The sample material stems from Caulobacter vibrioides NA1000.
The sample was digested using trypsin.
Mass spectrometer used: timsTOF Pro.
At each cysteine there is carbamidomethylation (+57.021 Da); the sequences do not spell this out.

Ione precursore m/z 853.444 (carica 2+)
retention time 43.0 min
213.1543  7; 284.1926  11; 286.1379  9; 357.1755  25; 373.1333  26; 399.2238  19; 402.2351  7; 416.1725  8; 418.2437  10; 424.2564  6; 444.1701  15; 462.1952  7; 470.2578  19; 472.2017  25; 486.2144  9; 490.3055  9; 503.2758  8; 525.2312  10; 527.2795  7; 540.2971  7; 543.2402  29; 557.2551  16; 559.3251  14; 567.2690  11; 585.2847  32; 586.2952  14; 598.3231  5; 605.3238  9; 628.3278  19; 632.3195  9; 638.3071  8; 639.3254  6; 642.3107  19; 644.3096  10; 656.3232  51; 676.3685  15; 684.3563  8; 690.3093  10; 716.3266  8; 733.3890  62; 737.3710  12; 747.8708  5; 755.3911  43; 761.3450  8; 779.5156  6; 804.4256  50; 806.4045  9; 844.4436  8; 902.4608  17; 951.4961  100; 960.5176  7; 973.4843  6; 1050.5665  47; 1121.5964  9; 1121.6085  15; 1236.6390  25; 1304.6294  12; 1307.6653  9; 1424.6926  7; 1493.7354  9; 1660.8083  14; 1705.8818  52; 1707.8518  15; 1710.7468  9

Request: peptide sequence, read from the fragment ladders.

Since the precursor at m/z 853.444 has charge 2+, its neutral mass is 1704.873 Da.

Stepping through the y ions from the C-terminus, beginning from water plus a proton (19.018):
y(n) 490.3055: +471.2877 = a gap (residues unknown)
y(n) 605.3238: +115.0183 = D
y(n) 676.3685: +71.0447 = A
y(n) 733.3890: +57.0205 = G
y(n) 804.4256: +71.0366 = A
y(n) 951.4961: +147.0705 = F
y(n) 1050.5665: +99.0704 = V
y(n) 1121.5964: +71.0299 = A
y(n) 1236.6390: +115.0426 = D
y(n) 1307.6653: +71.0263 = A
y(n) 1493.7354: +186.0701 = a gap that could be W, or A + D, or E + G
Interval from the last y ion to the full peptide (MH+): 212.15 = a gap that could be L/I + V

Starting from a proton (1.007), the b series reads from the N-terminus:
b(n) 284.1926: +283.1853 = a gap (residues unknown)
b(n) 399.2238: +115.0312 = D
b(n) 470.2578: +71.0340 = A
b(n) 585.2847: +115.0269 = D
b(n) 656.3232: +71.0385 = A
b(n) 755.3911: +99.0679 = V
b(n) 902.4608: +147.0697 = F
b(n) 973.4843: +71.0235 = A

Joining the ladders at b 284.1926 and y 1493.7354: 71.04 = A

These singly charged ions give only part of the sequence: <gap 212.15>ADADAVFAGAD<gap 471.2877>.

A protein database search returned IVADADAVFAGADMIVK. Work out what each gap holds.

212.15 = IV (calculated 212.152)
471.2877 = MIVK (calculated 471.288)
The peptide's calculated mass is 1704.876 Da.

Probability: 0.99
Assignments:
490.3055,y4
605.3238,y5
676.3685,y6
733.3890,y7
804.4256,y8
951.4961,y9
1050.5665,y10
1121.5964,y11
1236.6390,y12
1307.6653,y13
1493.7354,y15
284.1926,b3
399.2238,b4
470.2578,b5
585.2847,b6
656.3232,b7
755.3911,b8
902.4608,b9
973.4843,b10
567.2690,b6-H2O
638.3071,b7-H2O
737.3710,b8-H2O
628.3278,a7
844.4436,prec-H2O++
1705.8818,prec
286.1379,internal-VAD
357.1755,internal-VADA
373.1333,internal-ADAD